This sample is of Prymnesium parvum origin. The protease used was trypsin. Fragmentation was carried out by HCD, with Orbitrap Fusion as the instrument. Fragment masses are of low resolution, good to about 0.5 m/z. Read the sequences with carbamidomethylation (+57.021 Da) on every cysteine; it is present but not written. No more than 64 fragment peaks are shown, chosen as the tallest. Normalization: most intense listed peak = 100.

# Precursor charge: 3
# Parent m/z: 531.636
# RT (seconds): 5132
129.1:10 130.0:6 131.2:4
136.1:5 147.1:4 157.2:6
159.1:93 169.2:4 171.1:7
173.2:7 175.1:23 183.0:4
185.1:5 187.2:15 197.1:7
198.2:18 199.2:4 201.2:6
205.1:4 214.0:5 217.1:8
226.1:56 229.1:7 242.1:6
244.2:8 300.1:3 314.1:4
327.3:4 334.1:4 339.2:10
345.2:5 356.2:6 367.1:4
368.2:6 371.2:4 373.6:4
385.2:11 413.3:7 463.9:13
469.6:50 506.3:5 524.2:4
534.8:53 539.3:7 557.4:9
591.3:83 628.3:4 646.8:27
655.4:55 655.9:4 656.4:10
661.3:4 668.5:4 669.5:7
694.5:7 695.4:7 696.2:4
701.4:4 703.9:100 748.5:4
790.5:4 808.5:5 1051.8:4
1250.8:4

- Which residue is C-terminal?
  Residue: arginine (R).

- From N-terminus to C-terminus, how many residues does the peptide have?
  14 residues.

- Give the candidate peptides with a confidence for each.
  {"SVPQIGWNGLRPLR": 0.99}

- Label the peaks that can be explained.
  * 175.1 = y1+
* 385.2 = y3+
* 413.3 = y7++
* 506.3 = y8++
* 534.8 = y9++
* 591.3 = y10++
* 655.4 = y11++
* 703.9 = y12++
* 469.6 = y12+++
* 187.2 = b2+
* 157.2 = y1-H2O+
* 368.2 = y3-NH3+
* 646.8 = y11-NH3++ or y11-H2O++
* 159.1 = immonium W

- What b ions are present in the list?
  b2.

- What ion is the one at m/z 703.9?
  m/z 703.9: y12++, the last 12 residues (PQIGWNGLRPLR), charge 2+.

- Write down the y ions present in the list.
  y1, y3, y7, y8, y9, y10, y11 and y12.

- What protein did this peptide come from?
  Imidazole glycerol phosphate synthase hisHF (AB1Y20_005915, A0AB34J075), residues 116 to 129.